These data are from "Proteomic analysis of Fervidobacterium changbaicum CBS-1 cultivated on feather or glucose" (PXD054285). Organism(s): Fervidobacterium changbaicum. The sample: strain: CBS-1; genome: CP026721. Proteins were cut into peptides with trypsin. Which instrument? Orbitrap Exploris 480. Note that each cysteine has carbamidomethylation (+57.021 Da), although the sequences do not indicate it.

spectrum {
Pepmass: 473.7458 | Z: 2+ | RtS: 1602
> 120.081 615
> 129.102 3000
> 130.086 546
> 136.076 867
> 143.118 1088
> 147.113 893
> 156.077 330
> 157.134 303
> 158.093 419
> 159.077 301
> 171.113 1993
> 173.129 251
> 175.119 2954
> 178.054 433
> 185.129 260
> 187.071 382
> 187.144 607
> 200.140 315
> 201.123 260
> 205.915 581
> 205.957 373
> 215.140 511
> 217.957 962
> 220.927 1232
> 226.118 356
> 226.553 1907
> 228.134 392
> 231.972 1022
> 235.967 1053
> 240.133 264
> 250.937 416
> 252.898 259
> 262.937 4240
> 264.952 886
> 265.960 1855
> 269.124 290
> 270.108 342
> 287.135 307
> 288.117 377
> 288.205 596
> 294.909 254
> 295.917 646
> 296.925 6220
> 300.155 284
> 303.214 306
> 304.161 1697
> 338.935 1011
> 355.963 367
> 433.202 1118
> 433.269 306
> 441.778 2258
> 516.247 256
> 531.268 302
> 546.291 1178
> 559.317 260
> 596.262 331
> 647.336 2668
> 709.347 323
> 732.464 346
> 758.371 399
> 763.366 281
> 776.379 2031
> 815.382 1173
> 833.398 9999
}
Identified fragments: 143.118 a2; 158.093 y1-NH3; 159.077 int(GE-CO); 171.113 b2; 175.119 y1; 187.071 int(GE); 187.144 int(TL-CO); 215.140 int(TL); 270.108 int(GET-H2O); 287.135 y2-NH3; 288.117 int(GET); 300.155 b3; 304.161 y2; 433.202 y3; 546.291 y4; 647.336 y5; 758.371 y6-H2O; 776.379 y6; 815.382 y7-H2O; 833.398 y7
Likeliest peptide: IGETLEER
How sure: confident, 99%
Modifications: none; Molecular formula: C39H67N11O16; Monoisotopic mass: 945.4767 Da; Precursor error: +0.3 ppm; Explained intensity: 44%; Bond coverage: 7 of 7; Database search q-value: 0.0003; Protein: Triosephosphate isomerase (tpiA, A0ABX5QTV0); Species: Fervidobacterium changbaicum; Termini: one end was not made by the enzyme; Order not shown by the fragments: none